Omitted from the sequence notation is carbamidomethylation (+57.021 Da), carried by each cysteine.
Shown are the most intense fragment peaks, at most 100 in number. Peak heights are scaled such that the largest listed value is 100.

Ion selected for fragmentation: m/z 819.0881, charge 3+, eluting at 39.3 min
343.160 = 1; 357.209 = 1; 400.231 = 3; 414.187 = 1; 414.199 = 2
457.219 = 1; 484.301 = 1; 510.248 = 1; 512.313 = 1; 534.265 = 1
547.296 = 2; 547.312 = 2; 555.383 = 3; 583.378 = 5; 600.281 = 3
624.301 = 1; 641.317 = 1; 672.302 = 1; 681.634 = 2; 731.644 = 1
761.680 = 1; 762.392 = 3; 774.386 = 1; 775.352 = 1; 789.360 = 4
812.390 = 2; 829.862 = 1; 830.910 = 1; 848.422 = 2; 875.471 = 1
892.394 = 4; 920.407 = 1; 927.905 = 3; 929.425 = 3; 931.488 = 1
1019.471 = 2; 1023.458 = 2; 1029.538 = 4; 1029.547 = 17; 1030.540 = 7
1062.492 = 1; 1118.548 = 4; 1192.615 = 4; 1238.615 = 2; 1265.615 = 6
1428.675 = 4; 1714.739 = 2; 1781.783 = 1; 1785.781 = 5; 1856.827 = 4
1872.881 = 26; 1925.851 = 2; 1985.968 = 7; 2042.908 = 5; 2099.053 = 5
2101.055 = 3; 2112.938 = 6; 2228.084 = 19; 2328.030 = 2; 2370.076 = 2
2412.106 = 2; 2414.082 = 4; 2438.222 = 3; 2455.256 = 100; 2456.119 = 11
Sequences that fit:
#1 VKELIPDNPHLHNWLDMAGQK (90%)
Elemental formula: C110H171N31O31S
Calculated mass: 2454.2478 Da
Share of listed intensity explained: 53%
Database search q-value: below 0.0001
Protein's organism: Caulobacter vibrioides
Precursor neutral mass: 2454.242 Da
Matched peaks: y5 (534.265), y7 (762.392), y9 (1062.492), y10++ (600.281), y14++ (830.910), y16 (1872.881), y17 (1985.968), y18 (2099.053), y19 (2228.084), b3 (357.209), b5 (583.378), a5 (555.383), parent (2455.256)

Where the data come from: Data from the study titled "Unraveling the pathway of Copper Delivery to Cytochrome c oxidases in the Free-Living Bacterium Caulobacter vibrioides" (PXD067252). The sample derives from Caulobacter vibrioides NA1000. Experimental condition: strain: NA1000; material: whole cells. Cleaved with trypsin. Acquisition instrument: timsTOF Pro.